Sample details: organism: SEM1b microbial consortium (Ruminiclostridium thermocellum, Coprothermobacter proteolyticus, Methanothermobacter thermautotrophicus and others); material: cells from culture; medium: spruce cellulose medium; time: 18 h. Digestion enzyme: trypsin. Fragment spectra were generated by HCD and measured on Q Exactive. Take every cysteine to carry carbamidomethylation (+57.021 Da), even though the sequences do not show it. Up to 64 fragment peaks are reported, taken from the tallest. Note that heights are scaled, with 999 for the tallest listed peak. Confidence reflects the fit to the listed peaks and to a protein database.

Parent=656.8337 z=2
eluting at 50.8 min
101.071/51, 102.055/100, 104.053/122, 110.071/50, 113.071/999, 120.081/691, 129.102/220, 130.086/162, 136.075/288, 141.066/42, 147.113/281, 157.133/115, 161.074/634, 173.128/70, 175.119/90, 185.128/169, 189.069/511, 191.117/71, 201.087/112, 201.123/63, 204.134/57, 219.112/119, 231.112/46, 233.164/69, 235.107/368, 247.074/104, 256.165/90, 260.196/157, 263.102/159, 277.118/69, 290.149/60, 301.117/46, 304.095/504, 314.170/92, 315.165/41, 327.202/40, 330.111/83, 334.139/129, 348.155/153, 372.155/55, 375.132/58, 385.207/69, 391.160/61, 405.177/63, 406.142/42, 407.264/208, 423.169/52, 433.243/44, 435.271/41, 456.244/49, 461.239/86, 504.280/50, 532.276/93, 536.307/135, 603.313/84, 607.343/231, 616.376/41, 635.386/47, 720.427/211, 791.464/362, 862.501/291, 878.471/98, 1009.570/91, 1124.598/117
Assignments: 147.11 -> y1; 260.20 -> y2; 407.26 -> y3; 536.31 -> y4; 607.34 -> y5; 720.43 -> y6; 791.46 -> y7; 862.50 -> y8; 1009.57 -> y9; 1124.60 -> y10; 189.07 -> b2; 304.10 -> b3; 129.10 -> y1-H2O; 130.09 -> y1-NH3; 161.07 -> a2; 157.13 -> internal-AL-CO; 185.13 -> internal-AL; 191.12 -> internal-FA-CO; 201.09 -> internal-AE; 219.11 -> internal-FA; 235.11 -> internal-DF-CO; 247.07 -> internal-MD; 256.17 -> internal-AAL; 263.10 -> internal-DF; 277.12 -> internal-EF; 290.15 -> internal-FAA; 314.17 -> internal-LAE; 327.20 -> internal-AALA; 334.14 -> internal-DFA; 348.16 -> internal-AEF; 385.21 -> internal-ALAE; 405.18 -> internal-DFAA; 461.24 -> internal-LAEF; 102.06 -> Imm-E; 104.05 -> Imm-M; 120.08 -> Imm-F
Best hit: GMDFAALAEFIK - very high, 99%
PTMs: none
Monoisotopic mass: 1311.6533 Da
Error: -0.4 ppm
Matched intensity: 72%
Cleavages seen: 10 of 11
Protein match: UDP-N-acetylmuramoylalanine--D-glutamate ligase (murD, B5Y8C5)
Location: 348-359
Taxon: Coprothermobacter proteolyticus